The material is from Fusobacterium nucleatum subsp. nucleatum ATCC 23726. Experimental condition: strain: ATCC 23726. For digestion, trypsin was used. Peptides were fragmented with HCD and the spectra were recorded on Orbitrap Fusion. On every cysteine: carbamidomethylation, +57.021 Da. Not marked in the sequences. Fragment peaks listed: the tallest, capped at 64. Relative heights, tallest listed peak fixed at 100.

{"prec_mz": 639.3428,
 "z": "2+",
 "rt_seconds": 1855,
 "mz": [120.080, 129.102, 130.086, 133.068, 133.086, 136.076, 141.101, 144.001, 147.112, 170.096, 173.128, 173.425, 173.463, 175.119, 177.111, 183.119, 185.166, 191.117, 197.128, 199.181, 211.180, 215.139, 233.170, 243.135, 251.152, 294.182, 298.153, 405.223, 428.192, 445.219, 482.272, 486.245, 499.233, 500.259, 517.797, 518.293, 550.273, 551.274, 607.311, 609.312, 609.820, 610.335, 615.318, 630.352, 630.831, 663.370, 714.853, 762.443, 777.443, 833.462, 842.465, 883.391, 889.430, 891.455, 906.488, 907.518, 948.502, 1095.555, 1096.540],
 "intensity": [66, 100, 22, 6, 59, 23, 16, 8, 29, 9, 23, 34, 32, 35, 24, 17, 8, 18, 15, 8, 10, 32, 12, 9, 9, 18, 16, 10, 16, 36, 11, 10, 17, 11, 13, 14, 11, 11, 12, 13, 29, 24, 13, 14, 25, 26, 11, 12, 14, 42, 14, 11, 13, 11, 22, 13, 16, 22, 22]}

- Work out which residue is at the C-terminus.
  Arginine [R].

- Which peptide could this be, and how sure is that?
  1) (+26.02)-RFDAVINFNR | 0.90

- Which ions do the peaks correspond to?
  immonium F = 120.080, y1 = 175.119, b3-NH3 = 428.192, b3 = 445.219, b4-NH3 = 499.233, y4 = 550.273, b5 = 615.318, p-NH3++ = 630.831, y5 = 663.370, y7 = 833.462, b7 = 842.465, y8 = 948.502, y9 = 1095.555

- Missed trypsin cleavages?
  1, located after R1.

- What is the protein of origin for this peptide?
  ATPase, AAA family (spoVK, D5RFJ7), residues 260 to 269.